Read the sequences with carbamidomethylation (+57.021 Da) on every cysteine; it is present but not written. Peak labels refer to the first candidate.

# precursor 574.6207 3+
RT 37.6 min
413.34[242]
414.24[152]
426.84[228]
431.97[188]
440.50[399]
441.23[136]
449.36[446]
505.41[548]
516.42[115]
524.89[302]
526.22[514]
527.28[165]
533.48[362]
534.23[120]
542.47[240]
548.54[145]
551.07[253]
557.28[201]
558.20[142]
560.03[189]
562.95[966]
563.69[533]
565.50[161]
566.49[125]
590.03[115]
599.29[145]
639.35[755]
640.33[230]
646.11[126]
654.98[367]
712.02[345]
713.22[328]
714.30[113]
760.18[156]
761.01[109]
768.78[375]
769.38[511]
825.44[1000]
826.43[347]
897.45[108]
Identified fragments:
413.34,y6 2+
449.36,b9 2+
505.41,y8 2+
526.22,y4
527.28,y4 iso1
542.47,b10 2+
551.07,y14 3+
590.03,b11-H2O 2+
599.29,b6
639.35,y5
640.33,y5 iso1
654.98,y11 2+
712.02,y12 2+
768.78,y13 2+
825.44,y6
826.43,y6 iso1
897.45,b9
Peptide: ANNNGKNPSWLSYEK (confidence 0.99)
Modifications: none; Chemical formula: C75H112N22O25; Error: +13.6 ppm; Share of listed intensity explained: 52%; Cleavages seen: 9 of 14; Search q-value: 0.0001; Precursor neutral mass: 1720.840 Da

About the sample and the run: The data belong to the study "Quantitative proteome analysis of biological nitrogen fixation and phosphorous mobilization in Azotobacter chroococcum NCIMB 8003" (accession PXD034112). Recorded for this sample: organism: Azotobacter chroococcum; strain: NCIMB 8003; material: cells. Digest: trypsin. Instrument: Orbitrap Fusion (fragmentation by CID). The fragment scans are low resolution (about ±0.5 m/z).